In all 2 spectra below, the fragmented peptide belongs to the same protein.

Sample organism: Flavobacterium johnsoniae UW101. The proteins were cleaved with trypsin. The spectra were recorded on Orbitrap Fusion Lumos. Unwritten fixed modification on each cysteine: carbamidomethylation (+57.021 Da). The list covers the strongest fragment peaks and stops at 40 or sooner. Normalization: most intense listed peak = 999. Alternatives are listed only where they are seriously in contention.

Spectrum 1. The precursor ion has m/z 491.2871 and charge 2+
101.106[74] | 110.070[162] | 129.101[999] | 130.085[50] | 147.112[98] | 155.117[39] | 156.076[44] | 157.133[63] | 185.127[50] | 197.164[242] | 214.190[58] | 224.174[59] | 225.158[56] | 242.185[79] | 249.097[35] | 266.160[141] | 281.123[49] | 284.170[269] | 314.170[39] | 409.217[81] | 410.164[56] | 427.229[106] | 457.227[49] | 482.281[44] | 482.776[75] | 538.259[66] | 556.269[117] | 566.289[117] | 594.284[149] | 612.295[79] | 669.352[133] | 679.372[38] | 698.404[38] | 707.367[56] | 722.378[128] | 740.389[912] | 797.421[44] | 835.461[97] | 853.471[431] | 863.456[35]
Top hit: KIAIEE(me)HK - 90%
Fragment assignments: [(101.106, "a1"), (110.070, "immonium H"), (129.101, "y1-H2O"), (130.085, "y1-NH3"), (147.112, "y1"), (157.133, "int IA-CO"), (185.127, "int IA"), (214.190, "a2"), (224.174, "b2-H2O"), (225.158, "b2-NH3"), (242.185, "b2"), (266.160, "y2-H2O"), (281.123, "int E(me)H"), (284.170, "y2"), (314.170, "int AIE"), (409.217, "y3-H2O"), (410.164, "int EE(me)H"), (427.229, "y3"), (457.227, "int AIEE(me)"), (482.281, "parent-H2O^2"), (482.776, "parent-NH3^2"), (538.259, "y4-H2O"), (556.269, "y4"), (669.352, "y5"), (698.404, "b6"), (722.378, "y6-H2O"), (740.389, "y6"), (835.461, "b7"), (853.471, "y7")]

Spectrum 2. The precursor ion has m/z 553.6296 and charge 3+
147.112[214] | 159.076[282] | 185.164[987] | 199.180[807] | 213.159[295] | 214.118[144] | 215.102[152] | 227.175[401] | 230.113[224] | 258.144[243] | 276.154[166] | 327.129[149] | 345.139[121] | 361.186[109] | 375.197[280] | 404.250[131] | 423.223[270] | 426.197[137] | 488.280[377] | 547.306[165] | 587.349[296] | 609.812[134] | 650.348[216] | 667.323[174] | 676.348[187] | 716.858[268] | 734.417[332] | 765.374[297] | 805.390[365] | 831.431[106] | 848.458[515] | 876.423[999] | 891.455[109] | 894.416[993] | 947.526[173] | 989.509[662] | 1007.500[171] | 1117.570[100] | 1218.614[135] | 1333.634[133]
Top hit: ILVDTQLAEEE(me)KEK - 85%
Fragment assignments: [(147.112, "y1"), (185.164, "int LV-CO"), (199.180, "a2"), (213.159, "int LV"), (215.102, "int VD"), (227.175, "b2"), (230.113, "int TQ"), (258.144, "y2-H2O"), (276.154, "y2"), (327.129, "int DTQ-H2O"), (345.139, "int DTQ"), (404.250, "y3"), (547.306, "y4"), (609.812, "y10^2"), (667.323, "y11^2"), (676.348, "y5"), (716.858, "y12^2"), (805.390, "y6"), (876.423, "y7"), (989.509, "y8"), (1117.570, "y9"), (1218.614, "y10"), (1333.634, "y11")]

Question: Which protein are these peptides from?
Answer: C4-type zinc ribbon domain-containing protein (Fjoh_0234, A5FNF0).

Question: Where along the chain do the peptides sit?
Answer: KIAIEEHK (72-79), ILVDTQLAEEEKEK (238-251).

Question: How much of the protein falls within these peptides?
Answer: 22 of 259 residues; coverage 8%.